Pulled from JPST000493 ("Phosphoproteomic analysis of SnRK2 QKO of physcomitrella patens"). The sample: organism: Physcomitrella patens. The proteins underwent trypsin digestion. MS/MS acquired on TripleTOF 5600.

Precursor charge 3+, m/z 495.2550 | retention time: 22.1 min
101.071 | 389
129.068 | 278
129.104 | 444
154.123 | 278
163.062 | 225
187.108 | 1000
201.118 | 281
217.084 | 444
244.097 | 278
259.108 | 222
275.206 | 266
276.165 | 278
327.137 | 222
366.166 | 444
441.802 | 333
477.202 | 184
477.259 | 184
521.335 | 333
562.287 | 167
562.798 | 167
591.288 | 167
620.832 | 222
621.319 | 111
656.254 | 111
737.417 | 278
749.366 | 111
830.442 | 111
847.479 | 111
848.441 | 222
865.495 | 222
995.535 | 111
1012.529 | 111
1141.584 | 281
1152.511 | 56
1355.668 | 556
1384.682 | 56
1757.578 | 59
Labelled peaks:
* 275.206 = y2
* 521.335 = y4
* 737.417 = y6
* 865.495 = y7
* 1012.529 = y8
* 1141.584 = y9
* 620.832 = y10^2
* 1355.668 = y11
* 129.068 = b2
* 244.097 = b3
* 847.479 = y7-18
* 848.441 = y7-17
* 995.535 = y8-17
* 562.287 = y9-18^2
* 101.071 = a2
Putative IDs:
1. GADVEFQSEVFKK [90%]
Mods: none
Elemental formula: C67H102N16O22
Monoisotopic mass: 1482.7355 Da
Backbone bonds with an ion: 8 of 12
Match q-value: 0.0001
Order not fixed by the main ion series: G1-A2, S8-E9, V10-F11